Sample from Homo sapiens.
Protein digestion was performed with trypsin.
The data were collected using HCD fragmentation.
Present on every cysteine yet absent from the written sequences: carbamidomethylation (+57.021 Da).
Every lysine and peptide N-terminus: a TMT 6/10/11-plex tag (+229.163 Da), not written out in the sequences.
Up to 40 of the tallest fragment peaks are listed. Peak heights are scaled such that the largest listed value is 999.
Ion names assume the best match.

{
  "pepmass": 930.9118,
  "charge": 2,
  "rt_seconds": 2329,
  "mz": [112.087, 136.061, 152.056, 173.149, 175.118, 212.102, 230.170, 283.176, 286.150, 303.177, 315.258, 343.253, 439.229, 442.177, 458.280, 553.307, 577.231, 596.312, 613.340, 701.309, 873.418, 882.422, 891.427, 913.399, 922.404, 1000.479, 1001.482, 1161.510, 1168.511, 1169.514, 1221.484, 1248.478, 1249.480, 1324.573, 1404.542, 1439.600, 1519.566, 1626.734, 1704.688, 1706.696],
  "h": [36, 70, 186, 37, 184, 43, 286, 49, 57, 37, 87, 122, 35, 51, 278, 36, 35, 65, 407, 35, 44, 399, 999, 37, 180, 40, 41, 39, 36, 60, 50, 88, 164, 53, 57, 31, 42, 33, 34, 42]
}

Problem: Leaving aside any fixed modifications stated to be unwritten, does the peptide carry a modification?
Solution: Yes, namely phosphorylation on Y3.

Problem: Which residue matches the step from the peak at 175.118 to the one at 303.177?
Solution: The two peaks differ by 128.059; this matches glutamine (Q), residue mass 128.059.

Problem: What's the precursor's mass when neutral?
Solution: With 1.00728 as the proton mass, (m/z − 1.00728) × 2 = 1859.809 Da.

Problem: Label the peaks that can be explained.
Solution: R-NH3 immonium = 112.087; y1 = 175.118; int. PGG = 212.102; whole tag = 230.170; y2-NH3 = 286.150; y2 = 303.177; a1 = 315.258; b1 = 343.253; int. PGGVQ = 439.229; b2 = 458.280; y6-NH3 = 596.312; y6 = 613.340; b3 = 701.309; y11 = 1000.479; y11 iso1 = 1001.482; b9 = 1248.478

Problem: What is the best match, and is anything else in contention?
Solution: LDY(+79.97)CGGSGEPGGVQR
Est. probability: 99%

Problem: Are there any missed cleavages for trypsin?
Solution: Missed sites: 0.

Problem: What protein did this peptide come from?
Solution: SH2 domain-containing adapter protein B (SHB, Q15464), residues 112 to 126.